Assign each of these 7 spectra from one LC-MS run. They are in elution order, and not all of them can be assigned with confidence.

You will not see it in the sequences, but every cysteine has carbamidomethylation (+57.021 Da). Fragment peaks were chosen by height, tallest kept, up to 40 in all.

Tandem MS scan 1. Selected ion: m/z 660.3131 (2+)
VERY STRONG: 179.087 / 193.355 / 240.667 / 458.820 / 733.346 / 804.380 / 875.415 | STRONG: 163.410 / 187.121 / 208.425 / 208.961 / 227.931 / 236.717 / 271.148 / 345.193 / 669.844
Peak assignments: 733.346: y7 | 804.380: y8 +A | 875.415: y9 +A
Likeliest peptide: ASATNAAASAEEAR
Posterior probability: 0.60
Other contenders: none

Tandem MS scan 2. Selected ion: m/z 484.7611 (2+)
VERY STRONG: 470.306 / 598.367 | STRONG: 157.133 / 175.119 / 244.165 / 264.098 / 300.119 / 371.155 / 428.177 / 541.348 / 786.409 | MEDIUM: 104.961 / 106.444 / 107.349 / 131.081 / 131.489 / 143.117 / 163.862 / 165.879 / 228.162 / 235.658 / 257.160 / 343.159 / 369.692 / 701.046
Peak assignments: 175.119: y1 +R | 470.306: y4 +PVV | 541.348: y5 +A | 598.367: y6 +G | 300.119: b3 +[Gln->pyro-Glu]-QTS | 371.155: b4 +A | 428.177: b5 +G | 257.160: y2-NH3 | 343.159: a4
Likeliest peptide: [Gln->pyro-Glu]-QTSAGAPVVR
Posterior probability: 0.99
Other contenders: none
Mods: cyclisation to pyroglutamate on the N-terminus; Molecular formula: C41H69N13O14; Mass error: -1.1 ppm; Order not shown by the fragments: Q1-S3, P7-V9

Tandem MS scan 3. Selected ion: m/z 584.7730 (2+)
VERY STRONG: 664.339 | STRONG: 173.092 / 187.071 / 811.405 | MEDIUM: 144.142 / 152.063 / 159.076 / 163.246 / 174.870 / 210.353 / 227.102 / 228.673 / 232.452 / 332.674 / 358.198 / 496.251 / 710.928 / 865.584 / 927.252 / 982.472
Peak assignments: 496.251: y4 | 664.339: y6 +PA | 332.674: y6^2+ | 811.405: y7 +F | 982.472: y9 +GN | 187.071: b2 +GE | 159.076: a2
Likeliest peptide: GEGNFPAASYR
Posterior probability: 0.90
Other contenders: none
Mods: none; Molecular formula: C51H73N15O17; Mass error: +0.5 ppm; Order not shown by the fragments: G1-E2, G3-N4, P6-A7, A8-R11

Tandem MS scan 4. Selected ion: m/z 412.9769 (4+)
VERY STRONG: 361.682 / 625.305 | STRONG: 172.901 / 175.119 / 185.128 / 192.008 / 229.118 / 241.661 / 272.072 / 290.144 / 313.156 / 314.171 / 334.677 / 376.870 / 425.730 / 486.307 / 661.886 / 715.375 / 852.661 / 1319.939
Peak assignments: 175.119: y1 +R | 290.144: y2 +D | 625.305: y5 +PTH | 313.156: y5^2+ | 361.682: y6^2+ +P | 486.307: b4 | 715.375: b6 +ND
Likeliest peptide: KIMINDVLPPTHDR
Posterior probability: 0.90
Other contenders: none
Mods: none; Molecular formula: C72H121N21O21S; Mass error: +1.1 ppm; Order not shown by the fragments: K1-I4, N5-D6, V7-L8, P10-H12

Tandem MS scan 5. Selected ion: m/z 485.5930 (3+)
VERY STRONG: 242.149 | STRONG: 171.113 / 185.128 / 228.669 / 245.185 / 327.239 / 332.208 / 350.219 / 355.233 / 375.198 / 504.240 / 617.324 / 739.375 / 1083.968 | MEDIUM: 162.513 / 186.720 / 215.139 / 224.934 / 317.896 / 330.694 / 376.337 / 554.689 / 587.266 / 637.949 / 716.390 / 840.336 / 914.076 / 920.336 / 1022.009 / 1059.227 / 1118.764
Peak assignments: 375.198: y3 +AER | 504.240: y4 +E | 617.324: y5 +L | 716.390: y6 +V | 350.219: b3 +HVI | 739.375: b6 +PYE | 332.208: b3-H2O
Likeliest peptide: HVIPYEVLEAER
Posterior probability: 0.90
Other contenders: none
Mods: none; Molecular formula: C66H103N17O20; Mass error: +0.4 ppm; Order not shown by the fragments: H1-I3, P4-E6, A10-R12

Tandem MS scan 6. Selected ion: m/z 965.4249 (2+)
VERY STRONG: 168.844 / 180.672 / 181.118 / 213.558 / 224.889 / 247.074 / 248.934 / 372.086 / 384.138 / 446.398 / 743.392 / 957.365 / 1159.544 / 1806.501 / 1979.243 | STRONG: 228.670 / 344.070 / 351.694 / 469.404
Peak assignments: 743.392: y6 | 1159.544: y10 | 247.074: b2 +MD | 957.365: b8
Likeliest peptide: MDFEFTGEETPEQLEK
Posterior probability: 0.90
Other contenders: none
Mods: none; Molecular formula: C84H124N18O32S; Mass error: +0.1 ppm; Order not shown by the fragments: M1-D2, F3-T6, G7-E8, E9-T10, P11-K16

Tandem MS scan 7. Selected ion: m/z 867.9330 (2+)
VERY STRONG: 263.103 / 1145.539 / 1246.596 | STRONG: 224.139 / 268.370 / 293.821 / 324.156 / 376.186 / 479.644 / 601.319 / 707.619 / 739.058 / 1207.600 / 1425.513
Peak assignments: 601.319: y5 | 1145.539: y9 | 1246.596: y10 +T | 263.103: b2 +DF | 376.186: b3 +L
Likeliest peptide: DFLLTWEQTPDELK
Posterior probability: 0.90
Other contenders: none
Mods: none; Molecular formula: C80H119N17O26; Mass error: +0.1 ppm; Order not shown by the fragments: D1-F2, W6-T9, P10-K14

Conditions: Eight temperate bacteriophages isolated from clinical enterohemorrhagic E. coli isolates were characterized by genome sequencing, electron microscopy and receptor identification. Proteomics of CsCl-purified phage particles confirmed which predicted phage proteins are present in the virions. Each run is one purified phage. Sample details: organism: Escherichia phage; strain: phi315; material: CsCl-purified phage particles; shiga toxin gene: absent. The enzyme used for digestion was trypsin. Peptides were fragmented with HCD and the spectra were recorded on Orbitrap Fusion Lumos.